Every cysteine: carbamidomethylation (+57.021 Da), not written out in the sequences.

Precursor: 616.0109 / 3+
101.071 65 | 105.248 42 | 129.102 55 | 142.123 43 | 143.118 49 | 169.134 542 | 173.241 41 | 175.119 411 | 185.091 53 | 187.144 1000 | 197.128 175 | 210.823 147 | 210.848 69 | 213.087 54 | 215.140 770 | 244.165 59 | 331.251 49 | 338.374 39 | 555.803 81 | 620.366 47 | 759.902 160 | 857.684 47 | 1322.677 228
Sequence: TLLPVPDAQGLRPTPDR
Est. probability: 0.90
Mods: none
Calculated monoisotopic mass: 1845.0108 Da
Matched intensity: 71%
Bond coverage: 5 of 16
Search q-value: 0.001
Protein match: Methyltransferase (rsmD, Q0KEQ4)
Protein positions: 54-70
Observed mass: 1845.011 Da
Marked peaks: 101.071 = imm Q, 175.119 = y1, 185.091 = PD-CO internal, 187.144 = a2, 197.128 = b2-H2O, 213.087 = PD internal, 215.140 = b2, 555.803 = y10²⁺, 759.902 = y14²⁺, 1322.677 = y12

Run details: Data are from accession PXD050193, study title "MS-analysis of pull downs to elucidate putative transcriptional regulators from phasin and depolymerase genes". organism=Cupriavidus necator H16. Sample conditions: strain: Re2058/pCB113 (derived from H16); material: promoter pull-down eluate from crude protein extract; medium: mineral salts medium with canola oil and urea; treatment: promoter DNA pull-down. Digestion protease: trypsin. Spectra from Q Exactive HF. These are deconvoluted peaks, so an ion of higher charge, the precursor included, can appear at its 1+ m/z.